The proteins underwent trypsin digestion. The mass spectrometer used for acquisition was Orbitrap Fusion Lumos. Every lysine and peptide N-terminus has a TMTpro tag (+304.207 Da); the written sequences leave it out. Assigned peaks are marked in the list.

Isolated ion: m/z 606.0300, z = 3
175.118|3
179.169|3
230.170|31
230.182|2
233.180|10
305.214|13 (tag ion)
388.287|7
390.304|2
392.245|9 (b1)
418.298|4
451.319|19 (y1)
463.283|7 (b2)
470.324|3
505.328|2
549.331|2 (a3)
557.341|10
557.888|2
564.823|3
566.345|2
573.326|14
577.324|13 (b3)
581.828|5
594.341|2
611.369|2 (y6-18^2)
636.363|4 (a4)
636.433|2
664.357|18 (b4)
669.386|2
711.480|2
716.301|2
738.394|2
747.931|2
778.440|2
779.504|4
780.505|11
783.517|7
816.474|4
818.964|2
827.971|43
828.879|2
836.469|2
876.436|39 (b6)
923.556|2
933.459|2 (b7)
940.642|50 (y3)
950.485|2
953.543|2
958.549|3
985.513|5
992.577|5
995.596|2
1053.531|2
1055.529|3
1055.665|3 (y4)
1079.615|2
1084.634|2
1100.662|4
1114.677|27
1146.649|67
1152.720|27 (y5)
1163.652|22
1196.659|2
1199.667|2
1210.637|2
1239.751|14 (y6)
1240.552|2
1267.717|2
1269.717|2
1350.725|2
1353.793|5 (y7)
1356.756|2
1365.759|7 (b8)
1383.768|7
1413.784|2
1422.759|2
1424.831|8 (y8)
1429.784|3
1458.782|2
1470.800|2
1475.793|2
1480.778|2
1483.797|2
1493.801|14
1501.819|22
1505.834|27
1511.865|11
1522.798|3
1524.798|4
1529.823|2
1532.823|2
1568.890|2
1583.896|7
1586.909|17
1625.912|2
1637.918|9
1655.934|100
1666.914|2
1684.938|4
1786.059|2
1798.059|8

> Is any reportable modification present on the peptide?
No, there is none to report.

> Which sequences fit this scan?
SANSPDGKK
Estimated probability: 0.99